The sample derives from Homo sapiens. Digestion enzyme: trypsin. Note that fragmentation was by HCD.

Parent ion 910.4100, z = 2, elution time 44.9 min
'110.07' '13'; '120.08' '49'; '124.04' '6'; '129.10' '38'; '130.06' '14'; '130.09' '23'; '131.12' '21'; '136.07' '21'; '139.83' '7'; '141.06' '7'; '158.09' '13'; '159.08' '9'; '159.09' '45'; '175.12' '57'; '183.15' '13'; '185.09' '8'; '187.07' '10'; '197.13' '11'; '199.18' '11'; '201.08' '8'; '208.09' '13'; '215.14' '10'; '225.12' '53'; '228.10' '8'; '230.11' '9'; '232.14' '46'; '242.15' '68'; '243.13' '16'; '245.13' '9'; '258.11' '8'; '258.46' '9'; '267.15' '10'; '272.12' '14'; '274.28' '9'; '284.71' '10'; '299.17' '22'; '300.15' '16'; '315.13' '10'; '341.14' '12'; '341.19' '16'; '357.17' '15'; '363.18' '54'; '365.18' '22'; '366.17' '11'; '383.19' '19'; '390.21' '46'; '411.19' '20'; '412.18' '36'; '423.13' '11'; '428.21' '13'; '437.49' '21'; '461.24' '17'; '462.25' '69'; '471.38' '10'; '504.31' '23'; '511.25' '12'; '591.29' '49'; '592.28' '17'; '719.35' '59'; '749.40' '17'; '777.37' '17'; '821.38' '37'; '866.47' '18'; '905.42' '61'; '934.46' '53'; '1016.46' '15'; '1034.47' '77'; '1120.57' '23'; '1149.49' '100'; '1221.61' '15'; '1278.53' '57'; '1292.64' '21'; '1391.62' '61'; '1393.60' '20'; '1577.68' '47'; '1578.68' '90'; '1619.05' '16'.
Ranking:
- LQGELEDEWQEVMGR isolated at M+1 [90%]
Monoisotopic mass: 1817.8254 Da; Explained intensity: 58%; Cleavages seen: 13 of 14; From protein: NF-kappa-B inhibitor-like protein 1 (NFKBIL1, Q9UBC1); Position in protein: 169-183; Taxon: Homo sapiens; Observed mass: 1818.805 Da (M+1 peak); Order not fixed by the main ion series: L1-Q2
Peak labels:
mz,ion
158.09,y1-NH3
159.08,int(GE-CO)
159.09,imm W
175.12,y1
187.07,int(GE)
215.14,int(EL-CO)
225.12,b2-NH3
230.11,int(QE-CO)
232.14,y2
242.15,b2
243.13,int(EL)
258.11,int(QE)
299.17,b3
300.15,int(GEL)
315.13,int(QGE)
357.17,int(QEV)
363.18,y3
411.19,b4-NH3
428.21,b4
462.25,y4
591.29,y5
719.35,y6
905.42,y7
1016.46,y8-H2O
1034.47,y8
1149.49,y9
1278.53,y10
1391.62,y11
1577.68,y13
1578.68,y13 isotope